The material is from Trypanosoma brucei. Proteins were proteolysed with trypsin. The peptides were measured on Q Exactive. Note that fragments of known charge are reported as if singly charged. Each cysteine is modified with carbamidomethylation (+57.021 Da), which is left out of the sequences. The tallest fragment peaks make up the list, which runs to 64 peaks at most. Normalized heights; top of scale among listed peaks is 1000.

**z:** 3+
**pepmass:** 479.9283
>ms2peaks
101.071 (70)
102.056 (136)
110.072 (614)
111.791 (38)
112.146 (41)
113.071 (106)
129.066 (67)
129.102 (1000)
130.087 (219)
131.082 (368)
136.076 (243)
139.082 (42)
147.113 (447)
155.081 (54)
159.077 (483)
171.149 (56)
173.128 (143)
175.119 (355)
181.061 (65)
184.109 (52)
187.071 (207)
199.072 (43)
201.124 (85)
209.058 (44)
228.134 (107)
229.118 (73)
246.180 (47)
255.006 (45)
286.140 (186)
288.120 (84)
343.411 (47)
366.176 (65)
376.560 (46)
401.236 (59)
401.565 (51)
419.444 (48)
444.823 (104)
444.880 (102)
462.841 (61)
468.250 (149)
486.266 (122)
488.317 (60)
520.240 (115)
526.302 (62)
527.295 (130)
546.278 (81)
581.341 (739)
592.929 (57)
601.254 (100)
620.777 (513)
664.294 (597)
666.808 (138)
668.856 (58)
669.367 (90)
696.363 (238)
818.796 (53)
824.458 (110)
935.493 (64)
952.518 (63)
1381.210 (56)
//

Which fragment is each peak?
101.071 is Q immonium, 102.056 is E immonium, 110.072 is H immonium, 129.102 is y1-H2O, 130.087 is y1-NH3, 131.082 is a2, 147.113 is y1, 159.077 is b2, 246.180 is y2, 286.140 is int(GEV), 288.120 is b3, 468.250 is b5-H2O, 526.302 is y9²⁺, 581.341 is y5, 668.856 is y12²⁺, 696.363 is y6, 824.458 is y7, 935.493 is y8-NH3, 952.518 is y8

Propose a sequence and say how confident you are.
TGEVVQKDPTHVK
Match confidence: 99%